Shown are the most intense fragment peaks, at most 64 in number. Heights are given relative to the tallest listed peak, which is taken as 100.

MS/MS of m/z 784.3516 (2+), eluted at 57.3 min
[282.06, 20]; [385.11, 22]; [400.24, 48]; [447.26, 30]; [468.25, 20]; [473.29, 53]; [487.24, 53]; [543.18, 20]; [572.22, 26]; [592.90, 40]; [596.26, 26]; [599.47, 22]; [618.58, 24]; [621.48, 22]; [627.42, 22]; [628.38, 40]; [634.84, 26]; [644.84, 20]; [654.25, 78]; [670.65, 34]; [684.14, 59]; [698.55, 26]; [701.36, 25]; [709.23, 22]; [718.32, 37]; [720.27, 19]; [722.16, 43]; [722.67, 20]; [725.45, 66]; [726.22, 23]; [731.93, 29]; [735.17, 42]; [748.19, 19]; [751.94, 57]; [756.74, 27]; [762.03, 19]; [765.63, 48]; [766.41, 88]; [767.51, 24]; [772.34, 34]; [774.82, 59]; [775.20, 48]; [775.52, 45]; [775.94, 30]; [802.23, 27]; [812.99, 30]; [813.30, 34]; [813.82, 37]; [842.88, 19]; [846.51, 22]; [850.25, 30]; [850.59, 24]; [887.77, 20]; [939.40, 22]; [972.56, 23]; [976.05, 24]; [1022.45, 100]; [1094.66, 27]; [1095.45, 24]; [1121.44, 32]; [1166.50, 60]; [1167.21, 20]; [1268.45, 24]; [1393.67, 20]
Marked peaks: 722.16 is y6, 850.25 is y8 +GA, 1022.45 is y10 +GD, 1121.44 is y11 +V, 1268.45 is y12 +M[Oxidation], 634.84 is y12 2+, 684.14 is y13 2+ +V, 447.26 is b4, 718.32 is b7 +VGD, 846.51 is b9 +GA, 1393.67 is b14, 282.06 is b3-H2O, 775.52 is precursor-H2O 2+
Best candidate: TVVM[Oxidation]VGDGATDMEAR
Assignment confidence: firm, 99%
Mods: oxidation on M4
Calculated monoisotopic mass: 1566.7018 Da
Matched intensity: 23%
Bond coverage: 7 of 14
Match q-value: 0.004
From protein: phosphoserine phosphatase (AB1Y20_007486, A0AB34IX60)
Measured neutral mass: 1566.689 Da

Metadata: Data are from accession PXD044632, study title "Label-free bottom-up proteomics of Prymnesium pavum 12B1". The sample originates from Prymnesium parvum. The sample: strain: 12B1; material: lyophilized cell pellet; extract: tryptic peptides (urea/SDS lysate). Enzymatic digestion was performed using trypsin. The instrument in this experiment was Orbitrap Fusion; ions were fragmented by CID. MS2 resolution: low (0.5 m/z tolerance).